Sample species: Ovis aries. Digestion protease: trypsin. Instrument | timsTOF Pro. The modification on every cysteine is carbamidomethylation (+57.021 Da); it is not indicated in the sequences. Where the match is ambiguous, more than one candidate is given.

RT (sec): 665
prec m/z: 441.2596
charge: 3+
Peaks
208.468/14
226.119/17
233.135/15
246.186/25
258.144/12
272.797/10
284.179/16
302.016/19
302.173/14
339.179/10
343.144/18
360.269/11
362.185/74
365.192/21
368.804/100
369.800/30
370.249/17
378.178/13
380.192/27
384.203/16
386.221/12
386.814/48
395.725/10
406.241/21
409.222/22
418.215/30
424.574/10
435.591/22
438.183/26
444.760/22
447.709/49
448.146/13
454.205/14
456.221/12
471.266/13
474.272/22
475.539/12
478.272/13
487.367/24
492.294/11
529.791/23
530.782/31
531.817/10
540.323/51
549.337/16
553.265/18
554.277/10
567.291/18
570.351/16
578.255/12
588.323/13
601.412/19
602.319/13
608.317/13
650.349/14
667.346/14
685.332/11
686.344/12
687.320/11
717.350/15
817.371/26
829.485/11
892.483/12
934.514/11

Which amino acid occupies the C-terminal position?
K, lysine.

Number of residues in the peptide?
Residues: 11.

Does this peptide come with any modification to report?
No, nothing to report.

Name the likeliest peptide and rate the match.
ELHLNNNKLVK
Chance of being right: 99%

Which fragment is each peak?
246.186 -> y2 +VK | 487.367 -> y4 +KL | 601.412 -> y5 +N | 829.485 -> y7 +NN | 540.323 -> y9^2 +HL | 380.192 -> b3 +ELH | 418.215 -> b7^2 | 588.323 -> b10^2 +KLV | 531.817 -> y9-NH3^2 | 362.185 -> b3-H2O | 529.791 -> b9-H2O^2 | 435.591 -> prec-NH3^3 | 456.221 -> LNNN internal

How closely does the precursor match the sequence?
The deviation from the calculated m/z of 441.2577 is +4.2 ppm.

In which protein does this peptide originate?
Decorin (DCN, Q9TTE2), residues 274 to 284 (other genes whose proteins hold it: 1).